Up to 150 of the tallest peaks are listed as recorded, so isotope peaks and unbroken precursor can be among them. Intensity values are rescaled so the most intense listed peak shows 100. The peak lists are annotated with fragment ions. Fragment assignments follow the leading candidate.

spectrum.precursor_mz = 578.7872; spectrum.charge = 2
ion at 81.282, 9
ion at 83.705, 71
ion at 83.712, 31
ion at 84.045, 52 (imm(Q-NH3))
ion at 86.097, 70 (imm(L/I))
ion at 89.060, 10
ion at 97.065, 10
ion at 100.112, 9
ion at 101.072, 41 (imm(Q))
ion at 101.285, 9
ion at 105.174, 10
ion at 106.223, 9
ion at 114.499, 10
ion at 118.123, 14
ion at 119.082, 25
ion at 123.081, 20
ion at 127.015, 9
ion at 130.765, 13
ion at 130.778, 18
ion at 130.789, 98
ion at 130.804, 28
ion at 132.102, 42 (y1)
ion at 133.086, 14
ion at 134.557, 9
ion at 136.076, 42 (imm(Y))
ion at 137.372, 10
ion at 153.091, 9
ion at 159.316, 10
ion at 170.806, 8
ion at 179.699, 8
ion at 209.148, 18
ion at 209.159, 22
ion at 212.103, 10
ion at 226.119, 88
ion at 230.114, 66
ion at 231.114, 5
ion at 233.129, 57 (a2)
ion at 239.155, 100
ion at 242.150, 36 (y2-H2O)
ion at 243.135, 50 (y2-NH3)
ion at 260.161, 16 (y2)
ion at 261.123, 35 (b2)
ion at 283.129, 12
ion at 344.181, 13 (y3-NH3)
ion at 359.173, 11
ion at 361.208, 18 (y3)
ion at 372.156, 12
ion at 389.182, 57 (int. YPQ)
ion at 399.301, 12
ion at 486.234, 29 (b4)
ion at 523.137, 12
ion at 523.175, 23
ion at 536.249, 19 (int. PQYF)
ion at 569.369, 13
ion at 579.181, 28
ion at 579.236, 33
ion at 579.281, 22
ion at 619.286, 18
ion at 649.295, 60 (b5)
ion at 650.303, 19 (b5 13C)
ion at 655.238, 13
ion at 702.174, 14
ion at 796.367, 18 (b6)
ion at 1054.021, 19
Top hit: PYPQYFTQL (0.98)
Modifications: none
Elemental formula: C57H77N11O15
Error: -0.2 ppm
From protein: Inactive hydroxysteroid dehydrogenase-like protein 1 (HSDL1, Q3SXM5)
Organism: Homo sapiens

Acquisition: Biological source: Homo sapiens. Sample conditions: material: leukemic blasts; clinical group: acute myeloid leukemia; extract: MHC class I peptides. Which protease was used? None; the peptides were measured undigested. The experiment used Q Exactive HF as its mass spectrometer.